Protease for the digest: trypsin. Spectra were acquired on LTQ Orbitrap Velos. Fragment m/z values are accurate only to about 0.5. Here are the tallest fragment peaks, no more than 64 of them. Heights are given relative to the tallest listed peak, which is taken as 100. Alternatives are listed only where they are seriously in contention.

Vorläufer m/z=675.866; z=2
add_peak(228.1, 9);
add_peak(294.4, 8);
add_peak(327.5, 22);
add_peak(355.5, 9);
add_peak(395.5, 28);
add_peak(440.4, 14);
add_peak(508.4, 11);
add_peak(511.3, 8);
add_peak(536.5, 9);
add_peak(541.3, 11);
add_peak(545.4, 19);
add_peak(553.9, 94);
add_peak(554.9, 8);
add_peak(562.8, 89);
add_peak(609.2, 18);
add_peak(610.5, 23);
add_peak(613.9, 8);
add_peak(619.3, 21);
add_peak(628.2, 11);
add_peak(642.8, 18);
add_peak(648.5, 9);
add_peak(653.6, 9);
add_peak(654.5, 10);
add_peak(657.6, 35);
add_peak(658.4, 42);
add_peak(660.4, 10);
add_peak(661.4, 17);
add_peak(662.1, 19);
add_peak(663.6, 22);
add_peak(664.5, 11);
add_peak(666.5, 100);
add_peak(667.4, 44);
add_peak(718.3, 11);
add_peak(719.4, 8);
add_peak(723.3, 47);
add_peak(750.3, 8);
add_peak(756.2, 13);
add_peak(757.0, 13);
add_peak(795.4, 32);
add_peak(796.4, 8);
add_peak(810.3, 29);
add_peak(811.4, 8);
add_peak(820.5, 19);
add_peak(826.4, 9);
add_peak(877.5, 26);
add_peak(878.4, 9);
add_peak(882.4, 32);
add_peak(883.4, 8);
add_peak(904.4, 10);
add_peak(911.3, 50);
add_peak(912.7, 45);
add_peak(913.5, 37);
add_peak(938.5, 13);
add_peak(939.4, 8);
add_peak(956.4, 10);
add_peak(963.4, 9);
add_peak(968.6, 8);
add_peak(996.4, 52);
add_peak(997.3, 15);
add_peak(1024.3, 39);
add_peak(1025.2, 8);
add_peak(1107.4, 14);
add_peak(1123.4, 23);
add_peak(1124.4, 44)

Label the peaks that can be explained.
y2 +FK at 294.4 | y4 +IT at 508.4 | y5 +T at 609.2 | y7 +EG at 795.4 | y8 +S at 882.4 | y9 +N at 996.4 | y10 +Q at 1124.4 | y10 2+ at 562.8 | y11 2+ +L at 619.3 | b9 at 956.4 | b8-NH3 at 826.4 | b9-H2O at 938.5 | y7 isotope at 796.4 | y8 isotope at 883.4 | y9 isotope at 997.3

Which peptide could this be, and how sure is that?
ILQNSEGTITFK (very strong)

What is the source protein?
MAGUK p55 subfamily member 7 (BEMITA_LOCUS2573, A0A9P0EXB4), residues 217 to 228.

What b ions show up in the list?
b9.

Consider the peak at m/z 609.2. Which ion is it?
Ion: y5. m/z: 609.2. Corresponds to the last 5 residues (TITFK), charge 1+.